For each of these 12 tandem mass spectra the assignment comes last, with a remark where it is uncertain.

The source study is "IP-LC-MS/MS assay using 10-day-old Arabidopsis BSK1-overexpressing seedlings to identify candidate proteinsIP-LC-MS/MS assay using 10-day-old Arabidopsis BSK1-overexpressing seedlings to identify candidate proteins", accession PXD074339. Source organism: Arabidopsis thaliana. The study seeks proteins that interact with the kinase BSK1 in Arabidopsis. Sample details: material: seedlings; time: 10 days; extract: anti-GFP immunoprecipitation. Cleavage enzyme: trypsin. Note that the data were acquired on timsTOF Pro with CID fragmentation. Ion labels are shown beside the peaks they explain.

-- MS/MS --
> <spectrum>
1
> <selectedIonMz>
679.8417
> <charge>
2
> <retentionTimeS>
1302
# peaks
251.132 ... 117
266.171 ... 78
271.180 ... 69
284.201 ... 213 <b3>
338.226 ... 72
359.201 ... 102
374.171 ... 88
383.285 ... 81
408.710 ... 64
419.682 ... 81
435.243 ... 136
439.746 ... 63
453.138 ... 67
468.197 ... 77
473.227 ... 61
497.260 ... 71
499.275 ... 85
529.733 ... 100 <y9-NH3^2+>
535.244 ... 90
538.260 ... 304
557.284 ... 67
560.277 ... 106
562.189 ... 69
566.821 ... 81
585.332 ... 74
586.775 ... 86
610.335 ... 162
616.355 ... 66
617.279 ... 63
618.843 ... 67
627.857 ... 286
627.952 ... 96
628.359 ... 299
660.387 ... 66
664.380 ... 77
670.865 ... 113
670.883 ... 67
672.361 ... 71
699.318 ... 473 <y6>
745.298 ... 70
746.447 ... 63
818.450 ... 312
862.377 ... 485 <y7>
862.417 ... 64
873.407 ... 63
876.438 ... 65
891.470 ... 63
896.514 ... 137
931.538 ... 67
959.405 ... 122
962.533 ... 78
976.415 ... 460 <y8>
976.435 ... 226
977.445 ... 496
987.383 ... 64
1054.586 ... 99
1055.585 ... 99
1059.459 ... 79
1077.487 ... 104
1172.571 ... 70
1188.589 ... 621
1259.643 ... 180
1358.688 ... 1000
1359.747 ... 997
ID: VALVNYGEDH[+57.0215]GK
Estimated confidence: less likely
Alternatives: VALVNYGE[+57.0215]DHGK - less likely; VALVNYGED[+57.0215]HGK - less likely

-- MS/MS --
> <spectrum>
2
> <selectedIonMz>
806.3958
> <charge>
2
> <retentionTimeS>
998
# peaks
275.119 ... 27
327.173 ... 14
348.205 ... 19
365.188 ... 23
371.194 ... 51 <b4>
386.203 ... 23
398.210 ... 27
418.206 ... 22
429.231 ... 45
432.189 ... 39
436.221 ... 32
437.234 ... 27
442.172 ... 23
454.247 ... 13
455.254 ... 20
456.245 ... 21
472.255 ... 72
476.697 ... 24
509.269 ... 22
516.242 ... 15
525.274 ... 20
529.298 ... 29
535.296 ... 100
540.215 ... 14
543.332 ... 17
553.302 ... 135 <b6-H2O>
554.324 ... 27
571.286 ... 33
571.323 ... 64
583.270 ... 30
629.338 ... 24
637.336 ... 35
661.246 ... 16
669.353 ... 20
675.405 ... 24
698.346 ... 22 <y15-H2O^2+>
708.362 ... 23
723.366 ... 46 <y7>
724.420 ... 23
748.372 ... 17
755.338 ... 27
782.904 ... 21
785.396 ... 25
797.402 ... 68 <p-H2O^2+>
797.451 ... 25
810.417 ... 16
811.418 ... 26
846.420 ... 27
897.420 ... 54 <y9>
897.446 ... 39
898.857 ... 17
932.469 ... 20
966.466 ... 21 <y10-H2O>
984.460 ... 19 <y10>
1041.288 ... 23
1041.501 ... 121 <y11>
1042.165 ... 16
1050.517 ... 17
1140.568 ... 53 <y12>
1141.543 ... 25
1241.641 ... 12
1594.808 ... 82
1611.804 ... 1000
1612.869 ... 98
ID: PTTATVGSSSSSSISSR
Estimated confidence: highly likely
Monoisotopic mass: 1610.7748 Da
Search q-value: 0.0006

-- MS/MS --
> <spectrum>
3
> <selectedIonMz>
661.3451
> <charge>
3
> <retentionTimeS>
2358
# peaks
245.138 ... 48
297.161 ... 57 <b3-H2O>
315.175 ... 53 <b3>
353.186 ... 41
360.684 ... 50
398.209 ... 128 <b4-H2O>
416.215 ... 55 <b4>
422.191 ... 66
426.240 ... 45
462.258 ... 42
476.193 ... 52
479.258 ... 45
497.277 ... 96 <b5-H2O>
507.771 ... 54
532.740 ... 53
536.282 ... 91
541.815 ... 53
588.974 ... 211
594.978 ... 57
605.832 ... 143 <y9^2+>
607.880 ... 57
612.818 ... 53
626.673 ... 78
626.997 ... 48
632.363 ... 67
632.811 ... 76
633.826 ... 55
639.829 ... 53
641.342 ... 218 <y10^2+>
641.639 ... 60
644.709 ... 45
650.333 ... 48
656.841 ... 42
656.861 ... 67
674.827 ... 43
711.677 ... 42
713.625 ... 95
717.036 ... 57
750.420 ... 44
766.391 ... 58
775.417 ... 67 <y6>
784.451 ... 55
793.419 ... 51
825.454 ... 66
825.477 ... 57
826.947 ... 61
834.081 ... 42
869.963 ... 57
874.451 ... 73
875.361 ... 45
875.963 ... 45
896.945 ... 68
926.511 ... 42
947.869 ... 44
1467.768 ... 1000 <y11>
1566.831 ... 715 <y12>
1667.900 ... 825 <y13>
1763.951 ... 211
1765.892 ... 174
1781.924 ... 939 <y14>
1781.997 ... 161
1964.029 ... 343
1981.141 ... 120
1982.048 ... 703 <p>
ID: SLNTVWAQH[+57.0215]LSEEVRR
Estimated confidence: less likely

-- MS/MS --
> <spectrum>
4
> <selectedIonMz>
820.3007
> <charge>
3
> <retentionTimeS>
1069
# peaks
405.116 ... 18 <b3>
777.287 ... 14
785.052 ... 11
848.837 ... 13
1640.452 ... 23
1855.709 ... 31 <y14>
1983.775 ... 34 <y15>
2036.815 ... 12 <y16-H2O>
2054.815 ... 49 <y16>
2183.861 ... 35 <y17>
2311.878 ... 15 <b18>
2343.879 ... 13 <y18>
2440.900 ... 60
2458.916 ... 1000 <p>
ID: DC[+57.0215]EAQC[+57.0215]YEHYPHSC[+57.0215]KGEC[+57.0215]E
Estimated confidence: highly likely
Monoisotopic mass: 2457.8719 Da
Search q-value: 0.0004

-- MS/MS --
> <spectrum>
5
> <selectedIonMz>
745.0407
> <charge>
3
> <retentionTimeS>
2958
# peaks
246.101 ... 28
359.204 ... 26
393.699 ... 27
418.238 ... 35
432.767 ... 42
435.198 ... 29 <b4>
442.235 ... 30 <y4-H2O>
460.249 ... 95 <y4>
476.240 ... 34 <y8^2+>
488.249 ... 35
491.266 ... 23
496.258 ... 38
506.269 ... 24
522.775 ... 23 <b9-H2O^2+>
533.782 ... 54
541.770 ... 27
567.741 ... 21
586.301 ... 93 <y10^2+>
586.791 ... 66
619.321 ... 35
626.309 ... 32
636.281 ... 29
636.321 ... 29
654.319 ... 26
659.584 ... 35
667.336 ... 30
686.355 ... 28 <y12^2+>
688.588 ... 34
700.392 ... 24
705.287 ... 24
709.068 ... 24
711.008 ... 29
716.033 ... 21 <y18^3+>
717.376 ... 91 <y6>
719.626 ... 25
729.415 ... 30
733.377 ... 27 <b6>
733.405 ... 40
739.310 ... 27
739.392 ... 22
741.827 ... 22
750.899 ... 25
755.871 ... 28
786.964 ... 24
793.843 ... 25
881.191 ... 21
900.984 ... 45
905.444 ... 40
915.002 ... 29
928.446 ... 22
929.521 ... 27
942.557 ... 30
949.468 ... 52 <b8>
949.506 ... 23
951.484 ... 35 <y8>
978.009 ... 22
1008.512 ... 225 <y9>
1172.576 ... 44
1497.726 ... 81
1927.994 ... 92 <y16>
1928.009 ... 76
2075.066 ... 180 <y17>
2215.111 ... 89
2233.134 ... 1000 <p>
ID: SAFEK[+57.0215]LESIYGSFEKPSEK
Estimated confidence: about even
Alternatives: [+57.0215]-SAFEKLESIYGSFEKPSEK - less likely

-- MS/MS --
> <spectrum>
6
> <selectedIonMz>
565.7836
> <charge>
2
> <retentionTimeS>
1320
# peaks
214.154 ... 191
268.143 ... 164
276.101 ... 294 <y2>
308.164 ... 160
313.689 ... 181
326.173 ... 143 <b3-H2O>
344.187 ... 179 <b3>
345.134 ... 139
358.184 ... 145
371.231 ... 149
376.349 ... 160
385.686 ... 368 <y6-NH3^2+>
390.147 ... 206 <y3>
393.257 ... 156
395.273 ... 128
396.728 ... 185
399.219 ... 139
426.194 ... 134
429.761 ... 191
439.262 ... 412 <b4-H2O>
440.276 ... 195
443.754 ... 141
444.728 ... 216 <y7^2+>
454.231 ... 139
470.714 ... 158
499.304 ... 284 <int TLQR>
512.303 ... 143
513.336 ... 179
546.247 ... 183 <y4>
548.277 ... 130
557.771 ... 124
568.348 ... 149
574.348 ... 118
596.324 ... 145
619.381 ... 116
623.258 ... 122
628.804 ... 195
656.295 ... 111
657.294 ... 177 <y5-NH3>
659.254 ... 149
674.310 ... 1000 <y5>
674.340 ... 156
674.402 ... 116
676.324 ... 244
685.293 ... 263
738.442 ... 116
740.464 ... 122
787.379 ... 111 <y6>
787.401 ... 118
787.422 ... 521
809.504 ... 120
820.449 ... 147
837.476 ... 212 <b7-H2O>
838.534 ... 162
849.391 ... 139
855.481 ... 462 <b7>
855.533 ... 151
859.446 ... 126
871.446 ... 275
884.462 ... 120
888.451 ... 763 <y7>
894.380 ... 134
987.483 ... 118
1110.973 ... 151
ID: ELTLQRNPC[+57.0215]
Estimated confidence: almost certain
Monoisotopic mass: 1129.5550 Da
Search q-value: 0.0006

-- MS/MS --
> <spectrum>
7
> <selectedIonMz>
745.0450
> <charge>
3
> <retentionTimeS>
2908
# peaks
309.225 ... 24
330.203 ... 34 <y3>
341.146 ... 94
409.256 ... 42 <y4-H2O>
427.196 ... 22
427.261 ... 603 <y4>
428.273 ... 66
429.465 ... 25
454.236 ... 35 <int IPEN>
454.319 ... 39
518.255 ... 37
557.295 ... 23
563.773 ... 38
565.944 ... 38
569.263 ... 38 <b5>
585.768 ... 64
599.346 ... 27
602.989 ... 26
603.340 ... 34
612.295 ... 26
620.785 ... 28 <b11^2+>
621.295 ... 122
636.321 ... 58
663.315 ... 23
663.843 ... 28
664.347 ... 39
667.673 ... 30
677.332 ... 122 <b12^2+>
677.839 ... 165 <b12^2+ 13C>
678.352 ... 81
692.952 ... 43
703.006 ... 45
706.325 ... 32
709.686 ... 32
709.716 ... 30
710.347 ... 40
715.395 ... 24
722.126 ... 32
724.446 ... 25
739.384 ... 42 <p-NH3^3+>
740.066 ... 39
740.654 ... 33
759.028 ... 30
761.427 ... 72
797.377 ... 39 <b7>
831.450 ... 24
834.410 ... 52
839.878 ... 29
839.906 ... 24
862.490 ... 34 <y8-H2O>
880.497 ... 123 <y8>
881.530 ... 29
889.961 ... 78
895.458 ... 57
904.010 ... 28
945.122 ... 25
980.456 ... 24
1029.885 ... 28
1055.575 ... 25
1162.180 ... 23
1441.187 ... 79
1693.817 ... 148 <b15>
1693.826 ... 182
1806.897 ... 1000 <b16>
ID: SHC[+57.0215]IAEVEKDAIPENLPPLT
Estimated confidence: highly likely
Monoisotopic mass: 2232.1096 Da
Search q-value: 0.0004

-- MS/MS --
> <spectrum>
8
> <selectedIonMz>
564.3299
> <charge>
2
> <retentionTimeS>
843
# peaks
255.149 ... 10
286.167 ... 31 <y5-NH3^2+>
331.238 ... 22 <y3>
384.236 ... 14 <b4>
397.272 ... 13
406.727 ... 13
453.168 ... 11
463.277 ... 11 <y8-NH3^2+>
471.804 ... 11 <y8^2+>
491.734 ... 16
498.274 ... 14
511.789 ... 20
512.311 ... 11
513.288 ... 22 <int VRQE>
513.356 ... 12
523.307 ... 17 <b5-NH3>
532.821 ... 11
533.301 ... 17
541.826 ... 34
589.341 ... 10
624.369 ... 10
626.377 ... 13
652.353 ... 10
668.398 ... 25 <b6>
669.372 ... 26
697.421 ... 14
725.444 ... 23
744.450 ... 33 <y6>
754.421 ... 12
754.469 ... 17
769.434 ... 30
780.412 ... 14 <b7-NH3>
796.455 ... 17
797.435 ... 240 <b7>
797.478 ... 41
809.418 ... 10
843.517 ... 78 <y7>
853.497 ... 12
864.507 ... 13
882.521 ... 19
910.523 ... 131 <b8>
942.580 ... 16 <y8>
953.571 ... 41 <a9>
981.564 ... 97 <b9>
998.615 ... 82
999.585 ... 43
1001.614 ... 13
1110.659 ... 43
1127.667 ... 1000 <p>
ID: [+57.0215]-AGVVRQELAK
Estimated confidence: more likely than not

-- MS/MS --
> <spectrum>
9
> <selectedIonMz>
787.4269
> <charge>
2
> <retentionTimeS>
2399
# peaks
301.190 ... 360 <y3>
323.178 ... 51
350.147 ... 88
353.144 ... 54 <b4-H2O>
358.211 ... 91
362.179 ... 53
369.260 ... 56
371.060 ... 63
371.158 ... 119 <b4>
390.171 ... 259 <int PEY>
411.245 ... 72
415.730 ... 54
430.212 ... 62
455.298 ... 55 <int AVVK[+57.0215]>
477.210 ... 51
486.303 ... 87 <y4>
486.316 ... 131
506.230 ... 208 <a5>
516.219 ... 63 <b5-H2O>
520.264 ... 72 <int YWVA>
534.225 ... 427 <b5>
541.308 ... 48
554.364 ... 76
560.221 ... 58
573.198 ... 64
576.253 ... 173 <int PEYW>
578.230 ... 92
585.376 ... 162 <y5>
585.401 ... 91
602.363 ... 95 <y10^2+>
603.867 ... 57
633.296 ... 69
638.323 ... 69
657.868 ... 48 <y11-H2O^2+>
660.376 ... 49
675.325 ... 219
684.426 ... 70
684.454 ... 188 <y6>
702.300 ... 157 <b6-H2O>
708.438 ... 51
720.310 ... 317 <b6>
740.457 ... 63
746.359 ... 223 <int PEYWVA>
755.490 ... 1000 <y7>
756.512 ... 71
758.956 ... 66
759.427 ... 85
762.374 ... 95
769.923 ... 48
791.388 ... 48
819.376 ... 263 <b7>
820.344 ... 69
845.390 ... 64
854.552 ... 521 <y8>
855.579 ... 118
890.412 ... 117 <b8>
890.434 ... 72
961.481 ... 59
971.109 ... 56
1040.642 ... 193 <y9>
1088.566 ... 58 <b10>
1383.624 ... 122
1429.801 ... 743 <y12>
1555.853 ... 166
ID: GSPEYWVAVVK[+57.0215]PGK
Estimated confidence: more likely than not

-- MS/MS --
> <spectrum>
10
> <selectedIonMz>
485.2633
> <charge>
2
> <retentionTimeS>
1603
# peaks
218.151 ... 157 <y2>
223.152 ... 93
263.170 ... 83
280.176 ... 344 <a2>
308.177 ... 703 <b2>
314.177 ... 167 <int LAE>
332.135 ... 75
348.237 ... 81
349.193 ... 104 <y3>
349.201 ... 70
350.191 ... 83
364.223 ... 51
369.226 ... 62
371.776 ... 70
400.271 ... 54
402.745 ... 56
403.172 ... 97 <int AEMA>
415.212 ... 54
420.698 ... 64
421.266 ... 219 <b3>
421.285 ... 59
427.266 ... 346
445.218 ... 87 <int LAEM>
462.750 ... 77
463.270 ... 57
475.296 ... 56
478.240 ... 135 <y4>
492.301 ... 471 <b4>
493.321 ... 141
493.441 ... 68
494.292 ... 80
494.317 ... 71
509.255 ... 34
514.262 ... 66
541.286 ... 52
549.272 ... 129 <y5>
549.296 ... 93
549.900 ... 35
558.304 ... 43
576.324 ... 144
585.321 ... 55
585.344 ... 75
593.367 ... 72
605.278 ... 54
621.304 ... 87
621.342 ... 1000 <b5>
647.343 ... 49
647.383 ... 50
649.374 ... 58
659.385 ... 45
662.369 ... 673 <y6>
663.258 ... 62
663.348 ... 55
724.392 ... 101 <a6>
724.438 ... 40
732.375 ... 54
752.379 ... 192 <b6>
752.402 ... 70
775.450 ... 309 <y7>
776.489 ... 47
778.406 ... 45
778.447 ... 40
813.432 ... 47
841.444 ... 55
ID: [+57.0215]-HILAEMAK
Estimated confidence: about even
Alternatives: H[+57.0215]ILAEMAK - less likely

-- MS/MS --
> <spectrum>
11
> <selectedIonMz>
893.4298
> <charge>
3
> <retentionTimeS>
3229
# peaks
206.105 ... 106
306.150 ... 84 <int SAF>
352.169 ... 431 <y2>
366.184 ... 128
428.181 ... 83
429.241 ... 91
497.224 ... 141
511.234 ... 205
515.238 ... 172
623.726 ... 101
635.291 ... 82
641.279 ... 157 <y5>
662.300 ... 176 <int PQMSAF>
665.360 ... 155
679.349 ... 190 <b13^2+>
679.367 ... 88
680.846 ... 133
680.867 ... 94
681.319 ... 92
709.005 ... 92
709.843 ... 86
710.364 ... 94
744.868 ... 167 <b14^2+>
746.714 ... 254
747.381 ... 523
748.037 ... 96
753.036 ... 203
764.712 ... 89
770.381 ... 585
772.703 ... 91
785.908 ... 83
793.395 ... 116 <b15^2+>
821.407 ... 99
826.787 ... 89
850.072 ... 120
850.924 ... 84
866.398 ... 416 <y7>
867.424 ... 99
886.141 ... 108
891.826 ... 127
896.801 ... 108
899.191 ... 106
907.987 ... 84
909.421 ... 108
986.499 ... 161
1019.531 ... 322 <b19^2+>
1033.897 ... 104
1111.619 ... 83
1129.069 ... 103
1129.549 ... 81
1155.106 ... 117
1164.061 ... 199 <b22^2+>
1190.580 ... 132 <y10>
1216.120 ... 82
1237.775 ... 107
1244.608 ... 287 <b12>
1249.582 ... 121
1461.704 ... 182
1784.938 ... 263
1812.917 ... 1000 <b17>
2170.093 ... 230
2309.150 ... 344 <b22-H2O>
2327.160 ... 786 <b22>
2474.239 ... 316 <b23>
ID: IAATMENAQKGEIMPNIPQMSAFW
Estimated confidence: highly likely
Monoisotopic mass: 2677.2703 Da
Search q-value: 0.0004

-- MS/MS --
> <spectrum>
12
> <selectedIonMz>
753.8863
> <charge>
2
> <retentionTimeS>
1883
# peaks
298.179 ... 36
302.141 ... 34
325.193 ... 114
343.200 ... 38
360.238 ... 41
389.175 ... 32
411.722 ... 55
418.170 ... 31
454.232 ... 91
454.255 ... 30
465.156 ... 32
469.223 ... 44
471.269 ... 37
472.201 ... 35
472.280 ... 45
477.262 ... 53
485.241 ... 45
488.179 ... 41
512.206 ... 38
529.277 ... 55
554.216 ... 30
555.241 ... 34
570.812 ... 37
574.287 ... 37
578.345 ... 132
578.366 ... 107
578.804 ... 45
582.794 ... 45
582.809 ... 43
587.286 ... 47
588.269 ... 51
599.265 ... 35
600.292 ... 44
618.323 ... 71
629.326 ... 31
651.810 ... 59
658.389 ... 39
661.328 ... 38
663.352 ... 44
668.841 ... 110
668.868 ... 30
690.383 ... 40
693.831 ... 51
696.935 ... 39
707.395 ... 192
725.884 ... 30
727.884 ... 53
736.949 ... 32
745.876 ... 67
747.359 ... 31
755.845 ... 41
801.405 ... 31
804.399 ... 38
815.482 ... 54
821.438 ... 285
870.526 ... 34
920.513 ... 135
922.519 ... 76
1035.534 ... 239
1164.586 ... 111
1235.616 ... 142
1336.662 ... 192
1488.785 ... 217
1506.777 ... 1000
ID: no confident match